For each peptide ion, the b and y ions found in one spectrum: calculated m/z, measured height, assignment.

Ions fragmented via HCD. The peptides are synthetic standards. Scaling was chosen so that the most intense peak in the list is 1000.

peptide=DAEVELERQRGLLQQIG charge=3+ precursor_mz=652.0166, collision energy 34
187.071 <547> <b2>
189.123 <325> <y2>
316.114 <251> <b3>
317.182 <22> <y3>
415.182 <34> <b4>
544.225 <19> <b5>
584.849 <11> <y10^2+>
613.810 <30> <b10^2+>
642.321 <21> <b11^2+>
649.370 <10> <y11^2+>
657.309 <12> <b6>
698.863 <79> <b12^2+>
705.912 <27> <y12^2+>
755.405 <335> <b13^2+>
770.434 <103> <y13^2+>
819.434 <954> <b14^2+>
883.463 <1000> <b15^2+>
884.489 <502> <y15^2+>

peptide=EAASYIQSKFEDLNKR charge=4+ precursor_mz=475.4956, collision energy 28
175.119 <272> <y1>
201.087 <62> <b2>
265.674 <116> <y4^2+>
303.214 <31> <y2>
323.188 <47> <y5^2+>
417.257 <70> <y3>
422.226 <88> <y10^3+>
459.921 <610> <y11^3+>
461.243 <89> <y7^2+>
489.748 <30> <b9^2+>
514.275 <694> <y12^3+>
525.291 <87> <y8^2+>
530.341 <35> <y4>
543.286 <1000> <y13^3+>
566.965 <322> <y14^3+>
632.836 <566> <y10^2+>
645.368 <60> <y5>
689.378 <483> <y11^2+>
770.910 <83> <y12^2+>
774.410 <38> <y6>
814.426 <60> <y13^2+>
850.394 <48> <b8>
921.479 <35> <y7>

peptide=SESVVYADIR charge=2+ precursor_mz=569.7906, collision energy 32
175.119 <135> <y1>
217.082 <501> <b2>
288.203 <290> <y2>
304.114 <274> <b3>
319.169 <11> <y5^2+>
368.703 <21> <y6^2+>
403.182 <96> <b4>
403.230 <63> <y3>
474.267 <277> <y4>
502.251 <29> <b5>
637.330 <994> <y5>
736.399 <1000> <y6>
835.467 <216> <y7>
922.499 <583> <y8>

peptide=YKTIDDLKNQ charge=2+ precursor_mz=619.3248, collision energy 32
147.076 <325> <y1>
261.119 <182> <y2>
292.166 <1000> <b2>
389.214 <424> <y3>
393.213 <312> <b3>
502.298 <176> <y4>
506.297 <120> <b4>
537.793 <254> <y9^2+>
617.325 <125> <y5>
732.352 <210> <y6>
736.351 <200> <b6>
845.436 <161> <y7>
849.435 <173> <b7>
946.484 <592> <y8>

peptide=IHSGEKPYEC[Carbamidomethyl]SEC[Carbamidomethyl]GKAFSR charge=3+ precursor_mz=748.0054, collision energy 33
175.119 <85> <y1>
251.150 <903> <b2>
338.182 <78> <b3>
409.219 <122> <y3>
480.257 <281> <y4>
521.243 <75> <y9^2+>
601.258 <108> <y10^2+>
665.373 <238> <y6>
795.837 <633> <y13^2+>
825.404 <398> <y7>
859.885 <281> <y14^2+>
952.917 <199> <y16^2+>
954.446 <170> <y8>
996.433 <1000> <y17^2+>
1041.478 <333> <y9>
1064.962 <65> <y18^2+>
1201.509 <294> <y10>
1330.551 <207> <y11>
1493.615 <136> <y12>
1590.667 <728> <y13>

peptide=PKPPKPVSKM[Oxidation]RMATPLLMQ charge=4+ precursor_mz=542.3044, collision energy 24
147.076 <1000> <y1>
226.155 <344> <b2>
278.117 <250> <y2>
445.903 <30> <y11^3+>
554.978 <58> <b15^3+>
592.672 <504> <b16^3+>
630.367 <886> <b17^3+>
647.688 <237> <y17^3+>
668.351 <944> <y11^2+>
674.047 <266> <b18^3+>
690.386 <36> <y18^3+>
783.436 <35> <b14^2+>
888.505 <323> <b16^2+>
945.047 <403> <b17^2+>

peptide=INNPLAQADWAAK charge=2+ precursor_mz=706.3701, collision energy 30
147.113 <121> <y1>
218.150 <177> <y2>
228.134 <1000> <b2>
289.187 <146> <y3>
342.177 <475> <b3>
395.198 <11> <y7^2+>
439.230 <97> <b4>
475.266 <255> <y4>
535.785 <694> <y10^2+>
552.314 <41> <b5>
590.293 <151> <y5>
592.807 <189> <y11^2+>
623.351 <49> <b6>
649.828 <11> <y12^2+>
661.330 <297> <y6>
751.410 <22> <b7>
789.389 <378> <y7>
822.447 <7> <b8>
860.426 <687> <y8>
937.474 <13> <b9>
973.510 <201> <y9>
1070.563 <980> <y10>
1184.606 <231> <y11>
1298.649 <35> <y12>

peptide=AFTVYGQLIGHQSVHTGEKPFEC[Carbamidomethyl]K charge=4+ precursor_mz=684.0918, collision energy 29
147.113 <105> <y1>
219.113 <153> <b2>
307.143 <134> <y2>
320.160 <92> <b3>
582.292 <62> <b5>
594.314 <72> <b11^2+>
616.790 <35> <y10^2+>
639.314 <31> <b6>
656.332 <70> <y17^3+>
666.324 <85> <y11^2+>
680.307 <167> <y5>
685.353 <1000> <b19^3+>
709.840 <26> <y12^2+>
718.025 <180> <y19^3+>
766.727 <109> <b21^3+>
767.372 <63> <b7>
772.379 <300> <y20^3+>
805.402 <133> <y21^3+>
839.085 <126> <y22^3+>
842.399 <73> <y14^2+>
870.910 <200> <y15^2+>
880.456 <29> <b8>
927.452 <89> <y16^2+>
963.479 <54> <b18^2+>
983.994 <43> <y17^2+>
1076.534 <54> <y19^2+>
1095.514 <38> <y9>
1158.066 <45> <y20^2+>

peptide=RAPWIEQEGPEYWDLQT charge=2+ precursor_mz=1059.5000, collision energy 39
120.066 <230> <y1>
228.146 <535> <b2>
248.124 <236> <y2>
325.198 <49> <b3>
361.208 <16> <y3>
505.756 <22> <b8^2+>
511.278 <524> <b4>
534.267 <40> <b9^2+>
624.362 <609> <b5>
647.315 <29> <b11^2+>
753.404 <758> <b6>
821.886 <27> <b13^2+>
879.400 <18> <b14^2+>
881.463 <327> <b7>
1010.505 <704> <b8>
1067.527 <649> <b9>
1164.580 <54> <b10>
1293.622 <1000> <b11>
1456.686 <186> <b12>
1642.765 <33> <b13>
1757.792 <426> <b14>

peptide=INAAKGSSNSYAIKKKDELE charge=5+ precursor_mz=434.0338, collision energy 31
148.060 <748> <y1>
228.134 <232> <b2>
261.145 <104> <y2>
299.171 <83> <b3>
321.682 <63> <b7^2+>
412.899 <47> <y10^3+>
445.253 <113> <y7^2+>
469.253 <32> <b14^3+>
501.795 <201> <y8^2+>
537.314 <506> <y9^2+>
618.845 <337> <y10^2+>
633.309 <103> <y5>
642.357 <1000> <b7>
662.361 <281> <y11^2+>
761.404 <138> <y6>
762.899 <63> <y13^2+>
889.499 <138> <y7>
1073.620 <42> <y9>

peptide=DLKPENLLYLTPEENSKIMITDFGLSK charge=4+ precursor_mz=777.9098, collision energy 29
147.113 <92> <y1>
229.118 <71> <b2>
234.145 <123> <y2>
347.229 <36> <y3>
349.179 <18> <b6^2+>
357.213 <39> <b3>
404.250 <63> <y4>
405.721 <89> <b7^2+>
462.263 <93> <b8^2+>
543.795 <116> <b9^2+>
551.319 <190> <y5>
583.309 <26> <b5>
600.337 <62> <b10^2+>
603.641 <168> <y16^3+>
637.324 <91> <y17^3+>
650.861 <83> <b11^2+>
666.346 <78> <y6>
670.368 <26> <y12^2+>
697.352 <272> <b6>
727.390 <32> <y13^2+>
729.373 <31> <y19^3+>
767.393 <207> <y7>
781.415 <24> <b20^3+>
791.911 <82> <y14^2+>
810.436 <453> <b7>
828.430 <37> <b14^2+>
853.440 <19> <b22^3+>
856.432 <70> <y15^2+>
880.477 <124> <y8>
885.451 <21> <b15^2+>
904.959 <1000> <y16^2+>
921.470 <22> <b24^3+>
923.520 <389> <b8>
955.482 <425> <y17^2+>
998.535 <31> <y26^3+>
1011.518 <192> <y9>
1012.024 <154> <y18^2+>
1049.557 <23> <b18^2+>
1086.583 <215> <b9>
1093.556 <167> <y19^2+>
1124.602 <92> <y10>
1150.098 <27> <y20^2+>
1199.667 <48> <b10>
1252.697 <34> <y11>

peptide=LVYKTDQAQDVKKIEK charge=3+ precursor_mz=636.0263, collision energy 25
147.113 <91> <y1>
213.160 <314> <b2>
276.155 <45> <y2>
372.753 <122> <y6^2+>
376.223 <40> <b3>
389.239 <35> <y3>
424.729 <21> <b7^2+>
430.266 <31> <y7^2+>
460.248 <15> <b8^2+>
494.295 <46> <y8^2+>
504.318 <17> <b4>
517.334 <40> <y4>
524.277 <21> <b9^2+>
529.814 <41> <y9^2+>
581.791 <30> <b10^2+>
593.843 <72> <y10^2+>
605.366 <19> <b5>
645.429 <69> <y5>
651.357 <55> <y11^2+>
701.880 <389> <y12^2+>
720.393 <49> <b6>
744.498 <54> <y6>
759.420 <40> <b13^2+>
765.928 <256> <y13^2+>
815.962 <54> <b14^2+>
847.460 <1000> <y14^2+>
848.451 <212> <b7>
859.525 <80> <y7>
880.483 <141> <b15^2+>
896.994 <86> <y15^2+>
919.488 <40> <b8>
987.583 <38> <y8>
1058.620 <17> <y9>
1162.574 <38> <b10>
1186.679 <13> <y10>
1402.754 <14> <y12>

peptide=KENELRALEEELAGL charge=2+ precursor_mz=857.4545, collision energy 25
132.102 <16> <y1>
189.123 <38> <y2>
258.145 <11> <b2>
260.160 <49> <y3>
372.188 <13> <b3>
373.245 <44> <y4>
501.230 <25> <b4>
502.287 <22> <y5>
542.293 <12> <b9^2+>
606.815 <24> <b10^2+>
614.314 <15> <b5>
631.330 <24> <y6>
671.336 <275> <b11^2+>
727.878 <575> <b12^2+>
760.372 <13> <y7>
763.396 <1000> <b13^2+>
770.416 <19> <b6>
791.907 <353> <b14^2+>
793.407 <7> <y14^2+>
841.453 <18> <b7>
873.456 <5> <y8>
944.494 <2> <y9>
954.537 <35> <b8>
1083.579 <32> <b9>
1100.595 <7> <y10>
1212.622 <18> <b10>
1213.679 <14> <y11>
1341.664 <8> <b11>

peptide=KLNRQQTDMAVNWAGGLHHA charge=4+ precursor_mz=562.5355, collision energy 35
227.114 <417> <y2>
239.132 <24> <y4^2+>
242.186 <106> <b2>
267.643 <73> <y5^2+>
296.154 <173> <y6^2+>
331.672 <113> <y7^2+>
364.173 <256> <y3>
424.712 <20> <y8^2+>
429.228 <23> <b11^3+>
435.251 <21> <b7^2+>
477.257 <48> <y4>
492.765 <316> <b8^2+>
534.278 <148> <y5>
558.285 <326> <b9^2+>
591.300 <1000> <y6>
593.803 <965> <b10^2+>
643.338 <443> <b11^2+>
662.337 <435> <y7>
700.359 <682> <b12^2+>
768.448 <30> <b6>
793.399 <50> <b13^2+>
848.416 <76> <y8>
857.428 <58> <b15^2+>
984.522 <36> <b8>
1186.600 <27> <b10>